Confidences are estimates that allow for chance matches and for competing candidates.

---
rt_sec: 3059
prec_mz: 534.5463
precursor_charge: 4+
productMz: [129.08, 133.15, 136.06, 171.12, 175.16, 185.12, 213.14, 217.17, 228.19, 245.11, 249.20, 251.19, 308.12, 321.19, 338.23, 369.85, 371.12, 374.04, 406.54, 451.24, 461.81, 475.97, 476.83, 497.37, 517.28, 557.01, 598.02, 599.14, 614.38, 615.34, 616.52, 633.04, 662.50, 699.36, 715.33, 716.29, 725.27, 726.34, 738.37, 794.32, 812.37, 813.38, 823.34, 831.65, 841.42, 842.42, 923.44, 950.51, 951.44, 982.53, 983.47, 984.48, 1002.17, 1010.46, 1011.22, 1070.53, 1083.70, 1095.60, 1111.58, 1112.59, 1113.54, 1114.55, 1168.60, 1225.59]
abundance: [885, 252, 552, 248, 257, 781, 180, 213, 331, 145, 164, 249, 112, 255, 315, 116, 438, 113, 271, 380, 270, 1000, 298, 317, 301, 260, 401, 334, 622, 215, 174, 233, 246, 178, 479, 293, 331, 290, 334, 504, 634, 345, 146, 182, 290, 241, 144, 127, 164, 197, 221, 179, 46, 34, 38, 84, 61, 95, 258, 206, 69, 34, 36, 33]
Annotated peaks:
175.16 y1
338.23 y2
451.24 y3
614.38 y4
715.33 y5
812.37 y6
213.14 b2
171.12 b3++
725.27 b6
950.51 b9
475.97 b9++
598.02 b11++
662.50 b12++
321.19 y2-NH3
923.44 y7-H2O
1070.53 y8-H2O
1168.60 y9-NH3
831.65 y14-H2O++
185.12 a2
136.06 immonium Y
615.34 y4 isotope
813.38 y6 isotope
Call: VIKDIRPGAPFEPTYIYR (0.99)
PTMs: none; Elemental formula: C101H155N25O26; Precursor mass error: -0.7 ppm; Intensity explained: 45%; Cleavages seen: 11 of 17; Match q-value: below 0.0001; Measured neutral mass: 2134.156 Da; Order not fixed by the main ion series: V1-I2, D4-R6, P7-A9, P10-F11

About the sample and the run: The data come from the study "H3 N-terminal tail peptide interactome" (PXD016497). The sample under study is from Xenopus laevis. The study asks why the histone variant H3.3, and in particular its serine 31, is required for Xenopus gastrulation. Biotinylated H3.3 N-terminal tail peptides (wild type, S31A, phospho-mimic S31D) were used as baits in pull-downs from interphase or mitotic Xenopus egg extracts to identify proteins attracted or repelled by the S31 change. Conditions of this sample: material: egg extract; extract: biotinylated H3.3 N-terminal tail peptide pull-down, streptavidin beads. Digestion protease: trypsin. Acquisition: HCD on Orbitrap Fusion. The fragment scans are low resolution (about ±0.5 m/z).